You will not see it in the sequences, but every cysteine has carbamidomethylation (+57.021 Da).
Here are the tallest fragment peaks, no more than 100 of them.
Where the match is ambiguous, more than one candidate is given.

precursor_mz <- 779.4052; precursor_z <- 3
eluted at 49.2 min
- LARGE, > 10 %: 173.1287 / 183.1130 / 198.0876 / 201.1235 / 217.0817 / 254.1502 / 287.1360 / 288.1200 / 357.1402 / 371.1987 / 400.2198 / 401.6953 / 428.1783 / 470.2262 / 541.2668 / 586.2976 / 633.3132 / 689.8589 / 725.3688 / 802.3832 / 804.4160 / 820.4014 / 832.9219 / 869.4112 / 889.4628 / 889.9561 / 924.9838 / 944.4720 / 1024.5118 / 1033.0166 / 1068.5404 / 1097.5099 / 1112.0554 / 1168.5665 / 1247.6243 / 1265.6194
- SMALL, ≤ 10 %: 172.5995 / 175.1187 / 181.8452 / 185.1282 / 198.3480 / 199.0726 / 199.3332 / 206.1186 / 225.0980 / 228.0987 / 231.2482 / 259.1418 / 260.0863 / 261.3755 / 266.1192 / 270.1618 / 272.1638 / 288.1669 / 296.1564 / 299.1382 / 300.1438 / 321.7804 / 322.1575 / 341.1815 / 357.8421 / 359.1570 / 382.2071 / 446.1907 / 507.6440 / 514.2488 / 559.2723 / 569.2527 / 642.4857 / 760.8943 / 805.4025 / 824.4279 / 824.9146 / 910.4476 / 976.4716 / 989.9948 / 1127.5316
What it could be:
- LSASEALGSAALPSHSSAISQHSK, 0.99
Error: +7.3 ppm
Intensity explained: 69%
Bond coverage: 16 of 23
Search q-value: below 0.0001
Source protein: Alpha-ketoglutarate dehydrogenase component 4 (Kgd4, Q9CQX8)
Residues: 33-56
Stretches of unproven order: S4-E5, S16-I19, S20-Q21, H22-K24
Ion assignments: 1265.62 = y12 | 832.92 = y17++ | 633.31 = y12++ | 924.98 = y19++ | 541.27 = y10++ | 804.42 = y16++ | 201.12 = b2 | 254.15 = b3-H2O | 173.13 = a2 | 889.46 = y18++ | 183.11 = b2-H2O | 586.30 = y5 | 1068.54 = y22++ | 287.14 = internal-GSAA | 288.12 = internal-ASE | 689.86 = y13++ | 1112.06 = y23++ | 944.47 = y9 | 1033.02 = y21++ | 400.22 = internal-AISQ | 1247.62 = y12-H2O | 1168.57 = y11 | 371.20 = y3 | 1024.51 = y21-NH3++ | 725.37 = y14++ | 470.23 = b5-H2O | 217.08 = internal-SE | 760.89 = y15++ | 225.10 = internal-SH | 359.16 = internal-ASEA | 559.27 = b6 | 910.45 = b20-H2O++ | 341.18 = b4-H2O | 272.16 = b3 | 199.07 = internal-SE-H2O | 185.13 = internal-AL

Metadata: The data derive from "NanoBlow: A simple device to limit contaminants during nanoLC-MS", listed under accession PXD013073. This sample is of Mus musculus origin. The sample: material: brain tryptic digest; dose: 100 ng peptide injected. Proteins were subjected to digestion with trypsin. For these measurements the instrument was Q Exactive and fragmentation was done by HCD.